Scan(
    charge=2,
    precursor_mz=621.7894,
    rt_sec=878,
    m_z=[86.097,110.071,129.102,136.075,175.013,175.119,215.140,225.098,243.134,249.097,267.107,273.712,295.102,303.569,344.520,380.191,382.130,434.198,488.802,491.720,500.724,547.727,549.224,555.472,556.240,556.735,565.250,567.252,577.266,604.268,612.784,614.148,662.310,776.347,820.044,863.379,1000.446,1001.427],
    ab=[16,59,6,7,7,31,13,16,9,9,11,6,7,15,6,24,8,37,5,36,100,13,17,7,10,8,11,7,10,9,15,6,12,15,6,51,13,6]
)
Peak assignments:
175.12: y1+
434.20: y4+
549.22: y5+
662.31: y6+
776.35: y7+
863.38: y8+
1000.45: y9+
500.72: y9++
565.25: y10++
243.13: b2+
380.19: b3+
491.72: y9-H2O++
556.24: y10-H2O++
556.74: y10-NH3++
215.14: a2+
612.78: parent-H2O++
225.10: int. HS
249.10: int. EH-H2O
267.11: int. EH
86.10: imm(L/I)
110.07: imm(H)
Proposed sequence: IEHSNLDGSDR
Confidence: very strong
PTMs: none; Molecular formula: C49H79N17O21; Theoretical neutral mass: 1241.5636 Da; Backbone bonds with an ion: 8 of 10; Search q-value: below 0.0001; Species: Bos taurus; Neutral mass: 1241.564 Da

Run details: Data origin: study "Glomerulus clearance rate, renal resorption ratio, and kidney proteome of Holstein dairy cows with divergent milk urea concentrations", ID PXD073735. The sample is from Bos taurus. Sample details: strain: German Holstein; material: kidney cortex and medulla; medium: total mixed ration, 15% crude protein. The protein sample was treated with trypsin for digestion. The instrument used was Q Exactive HF.